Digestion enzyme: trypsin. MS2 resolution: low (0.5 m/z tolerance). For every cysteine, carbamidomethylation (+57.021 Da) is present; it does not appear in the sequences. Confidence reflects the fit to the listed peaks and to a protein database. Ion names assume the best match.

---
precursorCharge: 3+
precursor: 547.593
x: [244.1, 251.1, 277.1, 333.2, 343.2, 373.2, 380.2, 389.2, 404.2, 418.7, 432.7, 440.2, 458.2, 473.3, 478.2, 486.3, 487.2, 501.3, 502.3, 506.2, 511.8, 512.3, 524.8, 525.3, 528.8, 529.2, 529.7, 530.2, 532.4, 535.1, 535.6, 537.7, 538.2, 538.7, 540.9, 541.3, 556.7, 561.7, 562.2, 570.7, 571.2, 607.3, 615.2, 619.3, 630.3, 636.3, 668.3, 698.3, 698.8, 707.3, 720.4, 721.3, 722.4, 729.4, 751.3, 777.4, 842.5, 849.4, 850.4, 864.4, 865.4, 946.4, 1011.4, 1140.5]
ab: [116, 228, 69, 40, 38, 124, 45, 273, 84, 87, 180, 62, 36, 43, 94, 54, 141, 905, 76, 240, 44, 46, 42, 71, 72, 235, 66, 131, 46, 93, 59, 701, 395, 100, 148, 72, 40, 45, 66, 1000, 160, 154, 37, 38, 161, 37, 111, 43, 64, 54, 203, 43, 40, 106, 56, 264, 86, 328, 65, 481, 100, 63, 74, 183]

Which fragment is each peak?
mz,ion
333.2,y3 +TGR
404.2,y4 +A
501.3,y5 +P
251.1,y5(2+)
630.3,y6 +E
777.4,y7 +F
389.2,y7(2+)
487.2,y9(2+) +PV
720.4,y13(2+)
668.3,b6
864.4,b8 +PV
432.7,b8(2+)
1011.4,b9 +F
506.2,b9(2+)
1140.5,b10 +E
570.7,b10(2+)
619.3,b11(2+) +P
380.2,y7-H2O(2+)
478.2,y9-H2O(2+)
561.7,b10-H2O(2+)
502.3,y5+i
865.4,b8+i

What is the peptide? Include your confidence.
NSEHAEPVFEPATGR (confidence 0.99)

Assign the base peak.
The annotation at m/z 570.7 is b10(2+), which stands for the first 10 residues (NSEHAEPVFE), charge 2+.